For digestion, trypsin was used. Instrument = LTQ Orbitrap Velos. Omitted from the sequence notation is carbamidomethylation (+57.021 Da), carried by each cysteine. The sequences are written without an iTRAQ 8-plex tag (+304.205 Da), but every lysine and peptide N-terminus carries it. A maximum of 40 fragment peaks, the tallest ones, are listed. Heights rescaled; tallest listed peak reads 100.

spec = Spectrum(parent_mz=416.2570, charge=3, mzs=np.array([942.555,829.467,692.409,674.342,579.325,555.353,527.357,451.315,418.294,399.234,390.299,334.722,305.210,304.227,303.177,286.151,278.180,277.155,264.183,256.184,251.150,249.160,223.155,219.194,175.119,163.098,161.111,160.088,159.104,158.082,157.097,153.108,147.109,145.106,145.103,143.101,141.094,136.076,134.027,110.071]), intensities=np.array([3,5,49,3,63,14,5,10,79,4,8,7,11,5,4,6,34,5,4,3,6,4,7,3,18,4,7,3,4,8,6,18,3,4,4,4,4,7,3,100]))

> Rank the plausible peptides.
LHLYLQR
Conf.: almost certain
Alternatives: none close

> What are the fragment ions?
110.071 → H immonium
136.076 → Y immonium
175.119 → y1
223.155 → int. HL-CO
249.160 → int. LY-CO
251.150 → int. HL
277.155 → int. LY
278.180 → b2^2
286.151 → y2-NH3
303.177 → y2
305.210 → whole tag
334.722 → b3^2
390.299 → a1
399.234 → y3-NH3
418.294 → b1
527.357 → a2
555.353 → b2
579.325 → y4
692.409 → y5
829.467 → y6

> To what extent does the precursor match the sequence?
Taking 416.2573 as the calculated m/z, the error equals -0.7 ppm.

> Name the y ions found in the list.
y1, y2, y4, y5 and y6.

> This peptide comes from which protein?
Armadillo repeat-containing protein 6 (PTTT1_LOCUS31245, A0A8J9X500), residues 284 to 290.